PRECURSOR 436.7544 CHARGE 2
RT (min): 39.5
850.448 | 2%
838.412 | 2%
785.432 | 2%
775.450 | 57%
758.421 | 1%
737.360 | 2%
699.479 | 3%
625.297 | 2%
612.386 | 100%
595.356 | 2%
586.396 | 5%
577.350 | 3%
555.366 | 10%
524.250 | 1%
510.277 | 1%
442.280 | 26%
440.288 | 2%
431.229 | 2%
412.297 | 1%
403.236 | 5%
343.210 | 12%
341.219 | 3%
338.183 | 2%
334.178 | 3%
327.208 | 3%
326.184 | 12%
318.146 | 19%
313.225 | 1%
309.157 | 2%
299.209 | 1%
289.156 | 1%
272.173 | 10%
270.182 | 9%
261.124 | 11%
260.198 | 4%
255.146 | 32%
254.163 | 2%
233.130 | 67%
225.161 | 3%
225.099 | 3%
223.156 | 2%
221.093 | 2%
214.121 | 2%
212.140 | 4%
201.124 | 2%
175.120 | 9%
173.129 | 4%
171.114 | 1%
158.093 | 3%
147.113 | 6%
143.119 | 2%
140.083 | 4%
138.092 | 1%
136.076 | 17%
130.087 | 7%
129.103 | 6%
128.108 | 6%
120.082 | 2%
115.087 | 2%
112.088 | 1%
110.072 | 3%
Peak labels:
112.088  imm R-NH3
136.076  imm Y
143.119  GL-CO internal
158.093  y1-NH3
171.114  GL internal
175.120  y1
221.093  YG internal
233.130  a2
254.163  y2-H2O
255.146  y2-NH3
261.124  b2
270.182  GLV internal
272.173  y2
318.146  b3
326.184  y3-NH3
334.178  YGL internal
341.219  GLVA internal
343.210  y3
403.236  a4
431.229  b4
442.280  y4
555.366  y5
595.356  y6-NH3
612.386  y6
758.421  y7-NH3
775.450  y7
Proposed sequence: PYGLVAPR
Estimated probability: 0.99
Modified residues: none
Chemical formula: C41H65N11O10
Calculated mass: 871.4916 Da
Mass error: +3.0 ppm
Matched intensity: 81%
Cleavages seen: 7 of 7
Protein: Fermitin family homolog 3 (FERMT3, Q86UX7)
Location: 503-510
Protein's organism: Homo sapiens

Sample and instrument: Sample origin: Homo sapiens. The fragmentation method was HCD.